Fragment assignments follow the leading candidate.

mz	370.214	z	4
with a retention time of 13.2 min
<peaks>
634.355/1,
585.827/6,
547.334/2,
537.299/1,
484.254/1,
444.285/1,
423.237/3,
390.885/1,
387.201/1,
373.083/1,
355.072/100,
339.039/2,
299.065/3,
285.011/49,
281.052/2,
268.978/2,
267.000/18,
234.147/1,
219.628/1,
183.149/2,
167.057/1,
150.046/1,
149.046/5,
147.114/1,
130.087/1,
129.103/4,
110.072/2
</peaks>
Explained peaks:
547.334,y4
537.299,y9++
585.827,y10++
390.885,y10+++
634.355,y11++
423.237,y11+++
183.149,a2
Matches:
#1 IPPPTGRPDKPFR (very likely)
Modifications: none
Elemental formula: C68H108N20O17
Theoretical neutral mass: 1476.8201 Da
Protein match: Translation factor GUF1, mitochondrial (GUF1, P46943)
Location: 224-236
Protein's organism: Saccharomyces cerevisiae
Observed mass: 1476.827 Da
Order not fixed by the main ion series: I1-P2, T5-D9, K10-R13

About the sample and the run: The biological source of the sample is Saccharomyces cerevisiae. Recorded for this sample: material: mitochondria; genotype: fmp40 deletion; method: Orbitrap Exploris 480, DDA positive mode. The protease here was trypsin. Fragmentation method: HCD.